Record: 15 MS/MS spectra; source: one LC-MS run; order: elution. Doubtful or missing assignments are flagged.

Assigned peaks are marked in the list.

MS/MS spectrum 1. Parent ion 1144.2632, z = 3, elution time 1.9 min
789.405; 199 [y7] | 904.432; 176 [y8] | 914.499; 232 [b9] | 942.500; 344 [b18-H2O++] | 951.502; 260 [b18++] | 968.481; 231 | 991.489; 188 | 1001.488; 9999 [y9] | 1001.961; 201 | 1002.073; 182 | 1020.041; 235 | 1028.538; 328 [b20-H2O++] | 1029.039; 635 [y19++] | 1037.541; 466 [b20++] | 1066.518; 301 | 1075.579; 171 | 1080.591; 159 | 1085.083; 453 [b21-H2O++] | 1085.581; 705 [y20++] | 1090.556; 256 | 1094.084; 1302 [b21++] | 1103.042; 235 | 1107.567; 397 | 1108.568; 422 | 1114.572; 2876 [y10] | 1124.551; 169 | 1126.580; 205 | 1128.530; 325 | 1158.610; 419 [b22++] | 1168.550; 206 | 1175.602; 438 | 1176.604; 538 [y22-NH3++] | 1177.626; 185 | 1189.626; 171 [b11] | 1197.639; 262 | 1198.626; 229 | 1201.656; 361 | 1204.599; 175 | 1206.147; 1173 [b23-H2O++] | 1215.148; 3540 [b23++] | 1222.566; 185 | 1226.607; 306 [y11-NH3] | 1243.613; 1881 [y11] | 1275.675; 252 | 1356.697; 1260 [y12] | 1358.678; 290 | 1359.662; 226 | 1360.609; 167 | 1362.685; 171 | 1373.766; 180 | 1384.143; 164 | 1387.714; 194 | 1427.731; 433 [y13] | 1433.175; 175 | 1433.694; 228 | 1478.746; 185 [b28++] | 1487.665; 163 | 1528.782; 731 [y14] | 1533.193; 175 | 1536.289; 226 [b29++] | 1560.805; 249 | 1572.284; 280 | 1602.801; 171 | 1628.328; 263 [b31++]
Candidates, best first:
1. VKSNLDSGIFQALQEASITALELPDSDLDALR with an M+1 precursor [probable, 90%]
PTMs: none | Elemental formula: C149H245N39O53

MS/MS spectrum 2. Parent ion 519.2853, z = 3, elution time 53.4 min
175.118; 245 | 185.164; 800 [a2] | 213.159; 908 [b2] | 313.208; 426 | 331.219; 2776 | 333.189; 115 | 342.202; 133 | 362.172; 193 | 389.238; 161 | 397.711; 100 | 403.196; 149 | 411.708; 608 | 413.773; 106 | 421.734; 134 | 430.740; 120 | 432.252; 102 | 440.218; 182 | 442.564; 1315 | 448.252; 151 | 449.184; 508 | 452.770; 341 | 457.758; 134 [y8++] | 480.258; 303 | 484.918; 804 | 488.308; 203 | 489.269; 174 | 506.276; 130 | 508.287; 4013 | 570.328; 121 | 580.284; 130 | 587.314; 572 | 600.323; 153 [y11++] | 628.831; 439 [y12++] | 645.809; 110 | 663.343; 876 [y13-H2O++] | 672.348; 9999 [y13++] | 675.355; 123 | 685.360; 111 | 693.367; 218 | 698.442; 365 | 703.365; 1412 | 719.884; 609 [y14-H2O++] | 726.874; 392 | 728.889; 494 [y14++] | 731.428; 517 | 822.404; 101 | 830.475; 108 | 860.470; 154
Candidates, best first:
1. VLSGGLDSNALQ[+0.9840]RPK [uncertain, 50%]
2. VLSGGLDSN[+0.9840]ALQRPK [outside chance, 20%]

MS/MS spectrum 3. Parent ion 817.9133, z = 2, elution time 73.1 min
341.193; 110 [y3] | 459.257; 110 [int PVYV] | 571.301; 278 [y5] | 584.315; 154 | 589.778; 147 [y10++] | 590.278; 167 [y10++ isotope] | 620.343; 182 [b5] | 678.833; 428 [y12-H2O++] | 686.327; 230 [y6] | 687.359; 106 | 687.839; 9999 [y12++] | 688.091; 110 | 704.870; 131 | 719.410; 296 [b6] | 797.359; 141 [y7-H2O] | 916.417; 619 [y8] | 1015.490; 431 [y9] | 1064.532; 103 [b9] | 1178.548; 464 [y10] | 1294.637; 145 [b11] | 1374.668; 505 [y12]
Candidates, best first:
1. FIPVYVTEN[+0.9840]MVGHK [secure, 99%]
PTMs: deamidation on N9 | Elemental formula: C76H115N17O21S

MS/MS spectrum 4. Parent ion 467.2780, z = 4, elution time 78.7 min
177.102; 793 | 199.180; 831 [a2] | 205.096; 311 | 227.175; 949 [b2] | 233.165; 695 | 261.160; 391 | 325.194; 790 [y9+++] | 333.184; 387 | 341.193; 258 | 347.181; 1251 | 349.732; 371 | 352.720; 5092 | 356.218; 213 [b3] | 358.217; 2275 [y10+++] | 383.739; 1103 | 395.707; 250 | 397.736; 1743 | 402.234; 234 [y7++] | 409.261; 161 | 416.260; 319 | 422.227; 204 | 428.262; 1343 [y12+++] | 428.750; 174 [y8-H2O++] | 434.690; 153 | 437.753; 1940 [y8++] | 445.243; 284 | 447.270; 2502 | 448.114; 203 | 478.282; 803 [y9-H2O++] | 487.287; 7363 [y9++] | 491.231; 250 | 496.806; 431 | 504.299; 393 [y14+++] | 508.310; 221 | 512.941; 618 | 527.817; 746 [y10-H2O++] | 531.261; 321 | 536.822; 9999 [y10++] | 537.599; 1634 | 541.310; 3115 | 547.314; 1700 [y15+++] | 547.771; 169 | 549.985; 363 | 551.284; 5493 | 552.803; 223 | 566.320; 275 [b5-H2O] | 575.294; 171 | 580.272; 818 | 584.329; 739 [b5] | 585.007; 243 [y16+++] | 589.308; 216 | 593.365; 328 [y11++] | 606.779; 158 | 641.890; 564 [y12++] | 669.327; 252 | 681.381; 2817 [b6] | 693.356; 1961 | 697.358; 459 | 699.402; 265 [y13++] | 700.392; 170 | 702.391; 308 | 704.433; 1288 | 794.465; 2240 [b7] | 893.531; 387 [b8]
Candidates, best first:
1. LLEIN[+0.9840]PLVVAQ[+0.9840]VGDKKK [secure, 99%]
PTMs: deamidation on N5 and deamidation on Q11 | Elemental formula: C85H148N20O26

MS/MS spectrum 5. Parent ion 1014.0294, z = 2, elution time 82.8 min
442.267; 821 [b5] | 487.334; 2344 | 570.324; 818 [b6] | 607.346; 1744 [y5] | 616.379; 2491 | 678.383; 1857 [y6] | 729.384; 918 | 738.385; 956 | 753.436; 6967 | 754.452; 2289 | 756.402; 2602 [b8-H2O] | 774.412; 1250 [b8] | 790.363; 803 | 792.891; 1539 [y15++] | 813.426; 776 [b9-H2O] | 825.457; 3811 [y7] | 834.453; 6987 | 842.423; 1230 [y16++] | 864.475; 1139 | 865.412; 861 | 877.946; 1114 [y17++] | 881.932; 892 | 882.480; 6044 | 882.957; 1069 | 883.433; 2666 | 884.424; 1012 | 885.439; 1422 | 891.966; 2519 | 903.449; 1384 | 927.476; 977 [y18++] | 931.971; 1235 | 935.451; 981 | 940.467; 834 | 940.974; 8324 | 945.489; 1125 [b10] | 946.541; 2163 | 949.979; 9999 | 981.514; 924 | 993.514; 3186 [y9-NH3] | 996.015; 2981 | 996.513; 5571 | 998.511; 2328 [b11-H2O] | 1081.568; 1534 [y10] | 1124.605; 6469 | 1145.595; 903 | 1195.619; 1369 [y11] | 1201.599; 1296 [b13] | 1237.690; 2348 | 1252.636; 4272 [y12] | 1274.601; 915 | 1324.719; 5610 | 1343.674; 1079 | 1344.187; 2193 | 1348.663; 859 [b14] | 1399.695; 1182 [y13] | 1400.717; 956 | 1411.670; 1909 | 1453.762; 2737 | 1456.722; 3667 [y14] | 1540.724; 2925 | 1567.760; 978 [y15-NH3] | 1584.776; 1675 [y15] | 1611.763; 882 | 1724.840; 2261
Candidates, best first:
1. ATVAVQGFGNAGQFAM[+15.9949]TLVK with an M+1 precursor [secure, 98%]
PTMs: oxidation on M16 | Elemental formula: C90H144N24O27S

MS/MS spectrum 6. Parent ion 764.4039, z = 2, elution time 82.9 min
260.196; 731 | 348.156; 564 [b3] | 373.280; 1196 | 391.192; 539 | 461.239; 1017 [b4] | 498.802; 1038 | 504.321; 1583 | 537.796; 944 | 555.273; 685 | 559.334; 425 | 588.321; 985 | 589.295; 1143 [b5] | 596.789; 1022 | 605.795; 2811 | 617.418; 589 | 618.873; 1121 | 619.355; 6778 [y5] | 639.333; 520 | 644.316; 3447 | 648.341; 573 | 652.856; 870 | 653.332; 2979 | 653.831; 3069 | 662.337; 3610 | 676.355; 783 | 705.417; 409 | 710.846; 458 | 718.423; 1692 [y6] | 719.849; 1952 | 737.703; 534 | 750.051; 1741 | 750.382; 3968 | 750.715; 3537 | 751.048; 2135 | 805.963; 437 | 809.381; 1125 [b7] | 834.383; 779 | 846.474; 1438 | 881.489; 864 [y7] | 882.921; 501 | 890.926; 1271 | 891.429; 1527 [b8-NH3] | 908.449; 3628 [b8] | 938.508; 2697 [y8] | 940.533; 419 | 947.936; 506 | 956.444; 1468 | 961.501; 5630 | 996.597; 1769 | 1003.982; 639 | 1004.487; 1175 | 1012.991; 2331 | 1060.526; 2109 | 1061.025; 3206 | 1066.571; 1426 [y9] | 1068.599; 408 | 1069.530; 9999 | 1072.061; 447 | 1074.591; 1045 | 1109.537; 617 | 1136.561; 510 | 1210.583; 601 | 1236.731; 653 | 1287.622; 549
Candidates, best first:
1. AFEIQGYVPAYIR with an M+1 precursor [secure, 99%]
PTMs: none | Elemental formula: C73H107N17O19

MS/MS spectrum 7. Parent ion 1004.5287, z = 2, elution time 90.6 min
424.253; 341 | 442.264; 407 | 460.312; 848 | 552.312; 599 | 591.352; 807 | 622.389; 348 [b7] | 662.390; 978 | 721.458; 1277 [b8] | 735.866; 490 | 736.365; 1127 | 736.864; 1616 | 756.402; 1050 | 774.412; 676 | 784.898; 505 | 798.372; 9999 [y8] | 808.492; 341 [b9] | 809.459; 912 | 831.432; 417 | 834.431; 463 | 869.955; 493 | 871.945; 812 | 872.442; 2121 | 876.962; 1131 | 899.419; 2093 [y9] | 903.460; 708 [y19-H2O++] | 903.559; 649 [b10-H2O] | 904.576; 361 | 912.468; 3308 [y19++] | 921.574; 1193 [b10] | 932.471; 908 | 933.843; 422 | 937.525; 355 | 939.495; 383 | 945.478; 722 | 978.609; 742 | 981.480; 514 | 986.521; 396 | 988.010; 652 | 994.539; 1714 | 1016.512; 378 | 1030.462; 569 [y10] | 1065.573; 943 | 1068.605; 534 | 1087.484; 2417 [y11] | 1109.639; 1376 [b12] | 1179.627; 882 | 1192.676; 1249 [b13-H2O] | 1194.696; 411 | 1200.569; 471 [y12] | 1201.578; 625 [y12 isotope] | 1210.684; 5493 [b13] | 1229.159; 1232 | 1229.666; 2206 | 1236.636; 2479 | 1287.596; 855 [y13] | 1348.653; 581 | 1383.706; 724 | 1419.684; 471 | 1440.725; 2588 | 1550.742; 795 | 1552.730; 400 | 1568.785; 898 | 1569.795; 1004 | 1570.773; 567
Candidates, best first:
1. LAPGGILVSLGMTPPEGN[+0.9840]GAR [favoured, 80%]

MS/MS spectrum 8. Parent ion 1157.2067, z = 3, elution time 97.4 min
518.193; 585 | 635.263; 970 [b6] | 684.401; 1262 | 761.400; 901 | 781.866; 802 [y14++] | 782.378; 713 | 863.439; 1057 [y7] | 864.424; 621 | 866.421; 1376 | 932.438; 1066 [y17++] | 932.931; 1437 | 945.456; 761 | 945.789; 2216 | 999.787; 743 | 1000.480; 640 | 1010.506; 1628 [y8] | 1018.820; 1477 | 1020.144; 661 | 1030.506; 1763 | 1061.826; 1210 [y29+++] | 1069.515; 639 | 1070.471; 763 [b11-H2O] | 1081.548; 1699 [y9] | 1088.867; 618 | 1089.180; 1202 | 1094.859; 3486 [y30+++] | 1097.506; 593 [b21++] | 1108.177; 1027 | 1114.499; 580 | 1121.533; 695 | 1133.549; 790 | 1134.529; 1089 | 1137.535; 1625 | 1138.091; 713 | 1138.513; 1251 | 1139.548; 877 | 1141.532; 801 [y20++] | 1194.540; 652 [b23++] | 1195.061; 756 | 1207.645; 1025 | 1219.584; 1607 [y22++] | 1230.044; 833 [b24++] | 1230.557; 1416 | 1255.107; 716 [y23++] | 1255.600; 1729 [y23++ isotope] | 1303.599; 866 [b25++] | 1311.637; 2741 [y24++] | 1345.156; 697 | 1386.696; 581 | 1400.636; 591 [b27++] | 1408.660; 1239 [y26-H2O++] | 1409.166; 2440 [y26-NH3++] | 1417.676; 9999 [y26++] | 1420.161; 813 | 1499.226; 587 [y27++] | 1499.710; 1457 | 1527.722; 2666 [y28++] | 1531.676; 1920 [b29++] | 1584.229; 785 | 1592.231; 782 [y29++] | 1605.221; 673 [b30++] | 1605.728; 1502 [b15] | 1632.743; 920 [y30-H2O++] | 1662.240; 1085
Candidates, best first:
1. ADVEGYPDIAGVFRDTAEGETGHAFGHFDFLK with an M+1 precursor [secure, 99%]
PTMs: none | Elemental formula: C157H222N40O50

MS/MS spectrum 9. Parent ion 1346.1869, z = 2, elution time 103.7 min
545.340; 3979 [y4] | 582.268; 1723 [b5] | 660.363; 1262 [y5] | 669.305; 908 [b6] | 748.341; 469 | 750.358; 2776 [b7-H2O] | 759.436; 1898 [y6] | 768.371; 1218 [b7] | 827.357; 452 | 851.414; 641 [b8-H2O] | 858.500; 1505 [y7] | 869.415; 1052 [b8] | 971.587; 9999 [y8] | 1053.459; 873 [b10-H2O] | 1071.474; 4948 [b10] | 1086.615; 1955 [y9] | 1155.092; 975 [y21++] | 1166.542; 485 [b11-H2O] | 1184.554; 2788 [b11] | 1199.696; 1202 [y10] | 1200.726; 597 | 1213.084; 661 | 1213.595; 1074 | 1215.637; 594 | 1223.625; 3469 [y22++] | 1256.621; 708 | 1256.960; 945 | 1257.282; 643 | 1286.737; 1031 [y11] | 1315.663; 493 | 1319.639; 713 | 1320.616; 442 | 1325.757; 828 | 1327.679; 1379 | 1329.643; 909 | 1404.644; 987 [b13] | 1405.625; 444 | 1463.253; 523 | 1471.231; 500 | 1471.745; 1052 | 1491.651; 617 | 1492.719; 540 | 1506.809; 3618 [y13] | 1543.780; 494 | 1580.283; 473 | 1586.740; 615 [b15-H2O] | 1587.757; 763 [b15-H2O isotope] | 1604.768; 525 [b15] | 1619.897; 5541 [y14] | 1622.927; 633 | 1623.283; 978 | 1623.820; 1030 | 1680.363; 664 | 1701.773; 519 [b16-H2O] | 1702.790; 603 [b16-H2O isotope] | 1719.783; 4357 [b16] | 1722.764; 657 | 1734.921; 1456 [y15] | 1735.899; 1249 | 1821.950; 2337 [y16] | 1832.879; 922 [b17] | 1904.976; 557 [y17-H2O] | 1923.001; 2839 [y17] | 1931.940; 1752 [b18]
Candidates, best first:
1. MIHAESVTSDLYGSLDLVVDKLER with an M+1 precursor [secure, 99%]
PTMs: none | Elemental formula: C117H192N30O40S

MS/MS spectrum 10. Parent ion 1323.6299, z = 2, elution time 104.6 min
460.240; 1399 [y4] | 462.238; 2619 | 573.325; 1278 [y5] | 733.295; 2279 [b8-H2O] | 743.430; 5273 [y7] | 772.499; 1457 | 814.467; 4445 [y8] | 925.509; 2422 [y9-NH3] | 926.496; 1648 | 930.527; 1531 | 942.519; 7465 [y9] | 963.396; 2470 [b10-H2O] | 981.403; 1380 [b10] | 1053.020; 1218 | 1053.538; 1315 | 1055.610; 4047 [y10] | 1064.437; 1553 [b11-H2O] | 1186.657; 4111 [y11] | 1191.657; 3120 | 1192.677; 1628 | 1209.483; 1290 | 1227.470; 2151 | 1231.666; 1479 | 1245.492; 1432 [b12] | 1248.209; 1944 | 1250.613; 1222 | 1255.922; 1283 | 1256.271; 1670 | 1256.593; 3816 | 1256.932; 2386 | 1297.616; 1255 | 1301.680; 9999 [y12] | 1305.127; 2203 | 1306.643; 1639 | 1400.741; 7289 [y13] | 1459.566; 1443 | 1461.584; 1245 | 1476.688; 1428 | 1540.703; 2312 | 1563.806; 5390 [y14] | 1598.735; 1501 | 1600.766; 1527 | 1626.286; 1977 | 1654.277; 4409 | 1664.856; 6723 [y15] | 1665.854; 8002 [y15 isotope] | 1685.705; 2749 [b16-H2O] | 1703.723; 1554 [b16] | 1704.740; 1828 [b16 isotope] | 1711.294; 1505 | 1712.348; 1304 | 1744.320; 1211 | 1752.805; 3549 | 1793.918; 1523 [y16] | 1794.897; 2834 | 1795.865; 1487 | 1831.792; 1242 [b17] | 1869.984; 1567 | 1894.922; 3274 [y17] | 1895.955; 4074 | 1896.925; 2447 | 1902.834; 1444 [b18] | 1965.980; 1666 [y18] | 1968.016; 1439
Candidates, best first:
1. GTMGFDAATETYVDMIQAGIIDPTK with an M+1 precursor [secure, 99%]
PTMs: none | Elemental formula: C115H181N27O40S2

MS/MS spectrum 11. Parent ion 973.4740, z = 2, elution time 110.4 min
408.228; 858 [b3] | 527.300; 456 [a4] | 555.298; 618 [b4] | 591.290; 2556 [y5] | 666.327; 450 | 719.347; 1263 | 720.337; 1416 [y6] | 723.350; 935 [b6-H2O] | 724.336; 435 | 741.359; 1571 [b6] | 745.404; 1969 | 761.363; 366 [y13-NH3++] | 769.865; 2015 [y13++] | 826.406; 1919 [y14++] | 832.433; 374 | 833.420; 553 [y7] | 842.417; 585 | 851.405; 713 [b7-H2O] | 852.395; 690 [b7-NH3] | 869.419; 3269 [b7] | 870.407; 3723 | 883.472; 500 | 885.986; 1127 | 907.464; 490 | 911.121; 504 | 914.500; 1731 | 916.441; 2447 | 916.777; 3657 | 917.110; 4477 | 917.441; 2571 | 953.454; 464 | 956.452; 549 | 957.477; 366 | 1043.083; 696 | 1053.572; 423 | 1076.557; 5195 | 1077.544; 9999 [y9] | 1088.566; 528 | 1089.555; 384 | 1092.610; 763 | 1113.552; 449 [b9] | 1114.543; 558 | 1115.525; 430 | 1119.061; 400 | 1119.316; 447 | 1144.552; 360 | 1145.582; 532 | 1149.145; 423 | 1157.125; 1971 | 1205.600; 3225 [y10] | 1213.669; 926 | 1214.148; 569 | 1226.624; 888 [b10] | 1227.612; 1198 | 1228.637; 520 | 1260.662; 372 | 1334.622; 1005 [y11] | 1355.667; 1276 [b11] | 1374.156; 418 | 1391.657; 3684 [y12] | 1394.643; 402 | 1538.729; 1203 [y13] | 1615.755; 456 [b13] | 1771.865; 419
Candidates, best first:
1. FFLFGEQPFLQ[+0.9840]MEGVR [probable, 95%]
PTMs: deamidation on Q11 | Elemental formula: C93H132N20O24S

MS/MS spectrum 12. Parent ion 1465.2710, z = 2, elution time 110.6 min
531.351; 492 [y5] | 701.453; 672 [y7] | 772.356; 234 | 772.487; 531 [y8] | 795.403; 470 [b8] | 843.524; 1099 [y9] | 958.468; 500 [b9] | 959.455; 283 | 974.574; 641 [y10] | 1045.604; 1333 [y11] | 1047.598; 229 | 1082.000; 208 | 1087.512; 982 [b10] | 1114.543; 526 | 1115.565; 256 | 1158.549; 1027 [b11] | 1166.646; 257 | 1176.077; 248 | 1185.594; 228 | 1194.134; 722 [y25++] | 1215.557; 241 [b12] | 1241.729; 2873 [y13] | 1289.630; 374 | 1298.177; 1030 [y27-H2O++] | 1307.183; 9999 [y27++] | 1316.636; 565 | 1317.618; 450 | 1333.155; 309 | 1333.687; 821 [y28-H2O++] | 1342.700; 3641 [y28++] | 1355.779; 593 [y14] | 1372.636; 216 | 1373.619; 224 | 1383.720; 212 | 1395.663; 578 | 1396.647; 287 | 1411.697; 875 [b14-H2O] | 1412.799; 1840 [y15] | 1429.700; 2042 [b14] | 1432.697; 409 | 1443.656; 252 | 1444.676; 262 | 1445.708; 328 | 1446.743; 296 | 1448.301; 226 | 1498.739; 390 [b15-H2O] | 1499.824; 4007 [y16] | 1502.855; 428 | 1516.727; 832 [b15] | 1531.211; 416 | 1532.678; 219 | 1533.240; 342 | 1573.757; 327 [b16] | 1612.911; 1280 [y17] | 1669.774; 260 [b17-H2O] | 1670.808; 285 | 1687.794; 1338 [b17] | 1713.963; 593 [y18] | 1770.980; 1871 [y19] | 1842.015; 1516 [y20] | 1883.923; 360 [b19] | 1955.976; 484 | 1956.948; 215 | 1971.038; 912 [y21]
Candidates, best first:
1. MIAPEGPVYQ[+0.9840]AGTLSGNPVAMAAGLATLVK with an M+1 precursor [probable, 90%]
PTMs: deamidation on Q10 | Elemental formula: C130H214N32O40S2

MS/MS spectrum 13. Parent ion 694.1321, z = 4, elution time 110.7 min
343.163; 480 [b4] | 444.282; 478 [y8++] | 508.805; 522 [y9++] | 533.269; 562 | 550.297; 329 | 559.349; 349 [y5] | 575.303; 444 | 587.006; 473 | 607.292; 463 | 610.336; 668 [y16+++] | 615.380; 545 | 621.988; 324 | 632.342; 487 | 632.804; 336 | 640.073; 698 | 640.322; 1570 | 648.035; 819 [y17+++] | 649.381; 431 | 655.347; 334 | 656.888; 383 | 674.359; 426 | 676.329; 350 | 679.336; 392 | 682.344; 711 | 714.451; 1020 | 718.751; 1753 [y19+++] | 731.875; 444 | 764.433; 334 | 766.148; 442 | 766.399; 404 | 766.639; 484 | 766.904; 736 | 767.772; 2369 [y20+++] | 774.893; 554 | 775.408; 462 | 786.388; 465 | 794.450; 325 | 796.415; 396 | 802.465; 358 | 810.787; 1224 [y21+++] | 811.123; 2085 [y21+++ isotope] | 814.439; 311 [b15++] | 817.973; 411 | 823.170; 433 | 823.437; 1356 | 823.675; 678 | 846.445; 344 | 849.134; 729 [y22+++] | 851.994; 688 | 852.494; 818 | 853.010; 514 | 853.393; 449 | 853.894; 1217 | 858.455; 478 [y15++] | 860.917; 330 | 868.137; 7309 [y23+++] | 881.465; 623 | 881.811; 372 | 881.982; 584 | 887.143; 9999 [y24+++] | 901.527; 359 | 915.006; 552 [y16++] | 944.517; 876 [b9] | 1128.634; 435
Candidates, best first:
1. LGGDEFVLLLEGIRDEESLKGILEK with an M+1 precursor [secure, 99%]
PTMs: none | Elemental formula: C124H206N30O41

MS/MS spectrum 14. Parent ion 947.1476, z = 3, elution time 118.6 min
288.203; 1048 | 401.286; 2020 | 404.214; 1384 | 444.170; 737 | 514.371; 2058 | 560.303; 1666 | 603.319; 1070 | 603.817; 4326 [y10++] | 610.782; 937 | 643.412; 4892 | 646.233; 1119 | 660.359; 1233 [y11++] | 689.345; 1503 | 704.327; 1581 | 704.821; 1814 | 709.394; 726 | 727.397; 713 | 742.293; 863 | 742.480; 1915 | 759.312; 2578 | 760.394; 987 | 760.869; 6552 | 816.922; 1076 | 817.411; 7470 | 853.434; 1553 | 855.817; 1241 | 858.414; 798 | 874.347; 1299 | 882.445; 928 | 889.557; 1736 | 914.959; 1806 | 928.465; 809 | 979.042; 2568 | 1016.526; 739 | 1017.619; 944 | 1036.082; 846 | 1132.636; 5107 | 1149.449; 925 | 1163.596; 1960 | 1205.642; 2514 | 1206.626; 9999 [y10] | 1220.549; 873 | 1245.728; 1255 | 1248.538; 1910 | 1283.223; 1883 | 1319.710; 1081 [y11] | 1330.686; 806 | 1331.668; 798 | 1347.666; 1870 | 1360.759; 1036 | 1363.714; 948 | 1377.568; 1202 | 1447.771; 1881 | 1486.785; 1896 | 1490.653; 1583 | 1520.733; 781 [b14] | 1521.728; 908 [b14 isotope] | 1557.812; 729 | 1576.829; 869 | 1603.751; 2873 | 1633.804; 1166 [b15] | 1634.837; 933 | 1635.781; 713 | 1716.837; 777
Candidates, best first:
1. VQELSTEN[+0.9840]GAMFVLLPEETFTQ[+0.9840]IIK [uncertain, 45%]
2. VQ[+0.9840]ELSTENGAMFVLLPEETFTQ[+0.9840]IIK [outside chance, 15%]

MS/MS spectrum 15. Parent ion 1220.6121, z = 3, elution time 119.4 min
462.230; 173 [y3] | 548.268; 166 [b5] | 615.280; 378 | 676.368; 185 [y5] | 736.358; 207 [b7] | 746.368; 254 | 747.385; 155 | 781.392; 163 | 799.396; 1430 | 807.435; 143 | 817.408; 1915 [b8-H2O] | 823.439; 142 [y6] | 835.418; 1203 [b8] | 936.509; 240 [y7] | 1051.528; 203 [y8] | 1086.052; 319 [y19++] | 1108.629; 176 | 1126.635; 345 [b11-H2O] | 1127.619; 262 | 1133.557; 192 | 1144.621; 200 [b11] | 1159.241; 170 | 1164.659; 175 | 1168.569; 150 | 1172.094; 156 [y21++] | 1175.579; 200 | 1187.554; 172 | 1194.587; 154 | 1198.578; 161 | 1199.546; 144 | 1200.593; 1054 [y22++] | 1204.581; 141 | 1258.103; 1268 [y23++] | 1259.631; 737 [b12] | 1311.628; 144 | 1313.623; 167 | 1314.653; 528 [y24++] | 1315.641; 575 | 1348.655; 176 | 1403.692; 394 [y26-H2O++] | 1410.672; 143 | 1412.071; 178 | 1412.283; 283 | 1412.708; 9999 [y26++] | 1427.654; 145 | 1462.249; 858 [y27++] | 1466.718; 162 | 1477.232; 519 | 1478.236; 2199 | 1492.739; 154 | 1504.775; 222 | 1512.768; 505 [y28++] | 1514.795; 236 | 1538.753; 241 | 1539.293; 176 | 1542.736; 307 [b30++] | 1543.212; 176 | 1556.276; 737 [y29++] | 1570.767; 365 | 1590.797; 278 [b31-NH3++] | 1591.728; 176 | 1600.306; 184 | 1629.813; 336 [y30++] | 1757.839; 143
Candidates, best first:
1. LASEFSTVPVLN[+0.9840]GGDGSGQHPTQTLLDLFTIWEK with an M+1 precursor [probable, 90%]
PTMs: deamidation on N12 | Elemental formula: C165H252N40O54

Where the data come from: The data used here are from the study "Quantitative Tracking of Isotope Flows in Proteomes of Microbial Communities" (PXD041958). The study develops a proteomic stable isotope probing method that identifies and quantifies 15N incorporation into thousands of proteins from microbial community samples. It was validated with acid mine drainage biofilm standards of known 15N enrichment and then used to follow 15N flow from established into regrowing biofilms over time. These runs are repeat injections of one dynamic SIP sample at the first time point. Conditions of this sample: organism: acid mine drainage microbial community; material: biofilm; time: time point 0; setting: laboratory bioreactor, 40 °C, aerobic. Digest: trypsin. Recorded with CID fragmentation (instrument: LTQ Orbitrap Velos).